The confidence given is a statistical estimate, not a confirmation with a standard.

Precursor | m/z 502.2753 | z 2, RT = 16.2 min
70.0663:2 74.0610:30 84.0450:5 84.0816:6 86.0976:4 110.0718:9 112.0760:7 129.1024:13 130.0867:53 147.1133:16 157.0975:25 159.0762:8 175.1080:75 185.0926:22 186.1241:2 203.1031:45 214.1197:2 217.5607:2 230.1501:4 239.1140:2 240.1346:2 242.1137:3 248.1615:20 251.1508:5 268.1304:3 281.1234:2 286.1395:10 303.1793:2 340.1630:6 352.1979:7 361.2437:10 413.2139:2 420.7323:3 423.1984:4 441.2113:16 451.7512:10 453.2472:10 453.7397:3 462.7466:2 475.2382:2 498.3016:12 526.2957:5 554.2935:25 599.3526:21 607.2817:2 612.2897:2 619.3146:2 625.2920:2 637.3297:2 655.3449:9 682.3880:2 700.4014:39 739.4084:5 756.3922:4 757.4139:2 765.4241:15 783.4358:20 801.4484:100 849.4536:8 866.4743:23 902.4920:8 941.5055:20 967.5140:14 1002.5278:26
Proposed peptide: TTTTTHITK
Est. probability: 99%
Mods: none
Calculated monoisotopic mass: 1002.5346 Da
Share of listed intensity explained: 71%
Cleavages seen: 8 of 8
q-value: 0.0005
Labelled peaks:
| m/z | ion |
|---|---|
| 801.4484 | y7 |
| 175.1080 | a2 |
| 130.0867 | y1-NH3 |
| 203.1031 | b2 |
| 700.4014 | y6 |
| 74.0610 | a1 |
| 185.0926 | b2-H2O |
| 599.3526 | y5 |
| 248.1615 | y2 |
| 783.4358 | y7-H2O |
| 147.1133 | y1 |
| 441.2113 | internal TTTH |
| 129.1024 | y1-H2O |
| 498.3016 | y4 |
| 286.1395 | b3-H2O |
| 451.7512 | y8++ |
| 361.2437 | y3 |
| 453.2472 | internal TTHI |
| 110.0718 | imm(H) |
| 902.4920 | y8 |
| 352.1979 | internal THI |
| 340.1630 | internal TTH |
| 84.0816 | imm(K-NH3) |
| 251.1508 | internal HI |
| 230.1501 | y2-H2O |
| 86.0976 | imm(L/I) |
| 756.3922 | b7 |
| 239.1140 | internal TH |
| 625.2920 | b6-H2O |
| 682.3880 | y6-H2O |

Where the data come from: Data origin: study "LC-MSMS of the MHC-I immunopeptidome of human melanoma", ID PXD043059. The sample comes from Homo sapiens. The sample: extract: MHC class I immunoprecipitated peptides. The peptides were analyzed without enzymatic digestion. Measurements were performed with orbitrap as the instrument.